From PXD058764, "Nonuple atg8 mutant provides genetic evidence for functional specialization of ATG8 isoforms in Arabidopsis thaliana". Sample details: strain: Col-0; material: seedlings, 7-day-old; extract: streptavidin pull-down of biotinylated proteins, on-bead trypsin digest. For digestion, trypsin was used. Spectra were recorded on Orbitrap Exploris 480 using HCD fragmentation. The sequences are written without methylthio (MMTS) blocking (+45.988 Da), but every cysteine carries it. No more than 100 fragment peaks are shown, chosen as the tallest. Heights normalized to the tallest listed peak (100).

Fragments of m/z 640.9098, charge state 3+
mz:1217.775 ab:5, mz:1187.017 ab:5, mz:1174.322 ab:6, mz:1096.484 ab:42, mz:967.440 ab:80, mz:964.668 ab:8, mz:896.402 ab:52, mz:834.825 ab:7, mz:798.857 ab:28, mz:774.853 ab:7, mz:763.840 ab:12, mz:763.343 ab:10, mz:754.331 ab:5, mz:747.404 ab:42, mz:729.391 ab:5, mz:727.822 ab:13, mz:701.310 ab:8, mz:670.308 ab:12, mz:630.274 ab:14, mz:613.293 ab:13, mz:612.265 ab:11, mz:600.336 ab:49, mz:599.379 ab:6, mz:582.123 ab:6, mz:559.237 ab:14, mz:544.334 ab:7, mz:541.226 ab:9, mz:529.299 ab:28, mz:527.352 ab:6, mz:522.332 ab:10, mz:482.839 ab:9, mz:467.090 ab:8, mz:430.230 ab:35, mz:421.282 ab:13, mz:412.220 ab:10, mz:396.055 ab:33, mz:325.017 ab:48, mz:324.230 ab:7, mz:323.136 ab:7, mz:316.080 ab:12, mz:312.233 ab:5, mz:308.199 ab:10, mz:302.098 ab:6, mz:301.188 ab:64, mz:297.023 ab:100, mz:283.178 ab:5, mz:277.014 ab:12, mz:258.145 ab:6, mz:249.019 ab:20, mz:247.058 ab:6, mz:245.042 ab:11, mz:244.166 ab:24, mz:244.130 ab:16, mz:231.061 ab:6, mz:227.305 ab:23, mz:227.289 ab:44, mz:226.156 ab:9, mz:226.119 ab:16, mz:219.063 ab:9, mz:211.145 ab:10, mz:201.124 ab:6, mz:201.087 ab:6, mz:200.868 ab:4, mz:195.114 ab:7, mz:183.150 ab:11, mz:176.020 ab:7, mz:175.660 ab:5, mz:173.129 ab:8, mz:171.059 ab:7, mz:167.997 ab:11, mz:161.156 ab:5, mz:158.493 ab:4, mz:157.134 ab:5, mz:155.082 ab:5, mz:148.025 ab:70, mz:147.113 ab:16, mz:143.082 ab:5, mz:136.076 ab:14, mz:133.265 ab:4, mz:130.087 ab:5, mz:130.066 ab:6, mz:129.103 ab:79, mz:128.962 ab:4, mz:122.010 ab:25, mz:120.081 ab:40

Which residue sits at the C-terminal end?
Lysine (K)

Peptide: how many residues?
Number of residues: 17.

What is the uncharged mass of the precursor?
1919.708 Da [(m/z − 1.00728) × 3].

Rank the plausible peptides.
(+26)-CCAADDKEACFAVEGPK, high

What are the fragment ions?
120.08 (imm. F), 129.10 (y1-H2O), 130.09 (y1-NH3), 143.08 (internal AA), 147.11 (y1), 148.03 (a1), 155.08 (internal GP), 176.02 (b1), 201.09 (internal EA), 226.16 (y2-H2O), 231.06 (internal DD), 244.13 (internal DK), 244.17 (y2), 258.15 (internal KE), 283.18 (y3-H2O), 297.02 (a2), 301.19 (y3), 302.10 (internal ADD), 325.02 (b2), 396.06 (b3), 412.22 (y4-H2O), 430.23 (y4), 467.09 (b4), 529.30 (y5), 582.12 (b5), 600.34 (y6), 670.31 (y12^2), 727.82 (y13^2), 729.39 (y7-H2O), 747.40 (y7), 754.33 (y14-H2O^2), 763.34 (y14^2), 763.84 (y14^2+i), 798.86 (y15^2), 896.40 (y8), 967.44 (y9), 1096.48 (y10), 1174.32 (b10)

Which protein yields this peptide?
Albumin (ALB, P02769, Bos taurus), residues 581 to 597.